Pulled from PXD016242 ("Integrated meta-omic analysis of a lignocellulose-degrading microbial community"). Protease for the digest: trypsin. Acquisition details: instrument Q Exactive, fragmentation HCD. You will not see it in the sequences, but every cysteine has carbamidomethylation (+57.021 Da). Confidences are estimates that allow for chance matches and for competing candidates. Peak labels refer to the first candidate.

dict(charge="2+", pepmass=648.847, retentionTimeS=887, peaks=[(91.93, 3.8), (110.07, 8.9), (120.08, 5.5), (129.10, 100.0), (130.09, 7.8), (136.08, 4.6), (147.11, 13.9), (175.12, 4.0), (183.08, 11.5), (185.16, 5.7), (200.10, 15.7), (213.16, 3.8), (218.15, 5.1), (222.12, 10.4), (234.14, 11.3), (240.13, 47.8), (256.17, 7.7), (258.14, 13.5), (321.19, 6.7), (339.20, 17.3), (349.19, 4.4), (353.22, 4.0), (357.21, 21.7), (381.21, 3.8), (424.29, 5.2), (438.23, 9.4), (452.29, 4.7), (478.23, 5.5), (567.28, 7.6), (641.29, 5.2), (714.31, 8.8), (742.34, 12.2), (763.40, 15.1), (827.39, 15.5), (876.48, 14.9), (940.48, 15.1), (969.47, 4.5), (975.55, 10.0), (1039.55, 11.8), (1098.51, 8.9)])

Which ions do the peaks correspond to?
* 147.11 = y1 +K
* 234.14 = y2 +S
* 381.21 = y3 +F
* 438.23 = y4 +G
* 567.28 = y5 +E
* 714.31 = y6 +M[Oxidation]
* 827.39 = y7 +L
* 940.48 = y8 +I
* 1039.55 = y9 +V
* 258.14 = b2 +EK
* 357.21 = b3 +V
* 129.10 = y1-H2O
* 130.09 = y1-NH3
* 763.40 = y7-CH4SO
* 876.48 = y8-CH4SO
* 975.55 = y9-CH4SO
* 240.13 = b2-H2O
* 339.20 = b3-H2O
* 452.29 = b4-H2O
* 185.16 = int(VI-CO)
* 213.16 = int(VI)
* 120.08 = immonium F

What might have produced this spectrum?
1. EKVILM[Oxidation]EGFSK [firm, 99%]
Another precursor seems to contribute: AQENITYEMAK (2+), giving b2 200.10, y2 218.15, y3 349.19, y4 478.23, y5 641.29, y6 742.34, y8 969.47, y9 1098.51